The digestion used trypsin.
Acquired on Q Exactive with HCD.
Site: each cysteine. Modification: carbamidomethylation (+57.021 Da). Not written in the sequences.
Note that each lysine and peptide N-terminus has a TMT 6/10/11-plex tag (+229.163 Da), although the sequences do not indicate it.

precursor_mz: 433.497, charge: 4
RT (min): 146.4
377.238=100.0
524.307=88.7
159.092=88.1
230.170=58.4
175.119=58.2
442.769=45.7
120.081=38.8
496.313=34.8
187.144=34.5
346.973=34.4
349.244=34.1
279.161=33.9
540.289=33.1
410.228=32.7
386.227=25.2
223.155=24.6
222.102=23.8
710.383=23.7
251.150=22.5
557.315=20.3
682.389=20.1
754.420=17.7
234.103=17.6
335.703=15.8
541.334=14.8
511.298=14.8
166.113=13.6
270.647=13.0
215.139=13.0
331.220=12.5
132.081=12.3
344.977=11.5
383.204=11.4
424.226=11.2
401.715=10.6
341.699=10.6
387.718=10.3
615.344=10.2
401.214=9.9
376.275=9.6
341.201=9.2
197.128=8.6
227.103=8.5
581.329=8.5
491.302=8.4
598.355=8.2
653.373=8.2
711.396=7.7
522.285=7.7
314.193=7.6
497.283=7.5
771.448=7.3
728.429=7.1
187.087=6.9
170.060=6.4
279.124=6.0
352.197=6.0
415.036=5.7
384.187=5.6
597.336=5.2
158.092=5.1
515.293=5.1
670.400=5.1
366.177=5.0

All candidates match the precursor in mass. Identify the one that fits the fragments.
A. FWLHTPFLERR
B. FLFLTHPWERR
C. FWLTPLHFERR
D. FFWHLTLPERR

D fits best. Count of matched b and y ions: 4 for A, 4 for B, 4 for C and 16 for D.

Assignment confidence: 99%
Peak assignments:
- 120.081: imm(F)
- 158.092: y1-NH3
- 159.092: imm(W)
- 166.113: y2²⁺
- 175.119: y1
- 187.144: internal-LT-CO
- 197.128: internal-LT-H2O
- 215.139: internal-LT
- 223.155: internal-HL-CO
- 227.103: internal-PE
- 230.170: cleaved tag
- 251.150: internal-HL
- 270.647: y4-NH3²⁺
- 279.161: y4²⁺
- 314.193: y2-NH3
- 331.220: y2
- 335.703: y5²⁺
- 341.201: y8³⁺
- 349.244: a1
- 352.197: internal-HLT
- 377.238: b1
- 383.204: internal-PER
- 386.227: y6²⁺
- 424.226: b4²⁺
- 442.769: y7²⁺
- 496.313: a2
- 511.298: y8²⁺
- 522.285: b6-H2O²⁺
- 524.307: b2
- 540.289: y4-NH3
- 557.315: y4
- 653.373: y5-NH3
- 670.400: y5
- 682.389: a3
- 710.383: b3
- 754.420: y6-NH3
- 771.448: y6